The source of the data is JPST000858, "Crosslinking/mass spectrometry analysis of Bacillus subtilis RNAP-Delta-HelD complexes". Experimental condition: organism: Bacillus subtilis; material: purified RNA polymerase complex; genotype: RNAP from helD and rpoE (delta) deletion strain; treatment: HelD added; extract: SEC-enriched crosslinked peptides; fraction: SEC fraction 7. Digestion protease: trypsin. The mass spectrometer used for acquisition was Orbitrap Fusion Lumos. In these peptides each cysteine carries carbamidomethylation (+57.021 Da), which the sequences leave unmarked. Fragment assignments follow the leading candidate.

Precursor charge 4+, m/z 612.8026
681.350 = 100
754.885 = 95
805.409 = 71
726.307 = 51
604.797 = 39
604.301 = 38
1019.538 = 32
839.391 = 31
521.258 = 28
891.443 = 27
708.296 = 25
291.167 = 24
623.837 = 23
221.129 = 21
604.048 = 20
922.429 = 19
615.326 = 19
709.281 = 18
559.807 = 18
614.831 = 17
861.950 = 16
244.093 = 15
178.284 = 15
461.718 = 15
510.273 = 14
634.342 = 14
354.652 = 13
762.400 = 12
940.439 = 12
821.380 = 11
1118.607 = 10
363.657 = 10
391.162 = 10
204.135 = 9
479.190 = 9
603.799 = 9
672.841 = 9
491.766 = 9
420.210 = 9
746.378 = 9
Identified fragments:
- y2, 204.14
- DQ internal, 244.09
- y3, 291.17
- b6-H2O^2, 354.65
- b6^2, 363.66
- FDQ internal, 391.16
- y4, 420.21
- b8-H2O^2, 461.72
- b4-NH3, 479.19
- y9^2, 510.27
- y5, 521.26
- y10^2, 559.81
- y11-H2O^2, 614.83
- y11-NH3^2, 615.33
- y11^2, 623.84
- y6, 634.34
- y12-NH3^2, 672.84
- y12^2, 681.35
- b6-H2O, 708.30
- b6-NH3, 709.28
- b6, 726.31
- y13-NH3^2, 746.38
- y13^2, 754.89
- y7, 762.40
- y14^2, 805.41
- b7-H2O, 821.38
- b7, 839.39
- y15^2, 861.95
- y8, 891.44
- b8-H2O, 922.43
- b8, 940.44
- y9, 1019.54
- y10, 1118.61
Proposed peptide: QTHETELTFDQVKEQLTESGK, high, 99%
PTMs: none
Explained intensity: 84%
Bond coverage: 14 of 20
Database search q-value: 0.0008
Order taken from the database: Q1-E6, G20-K21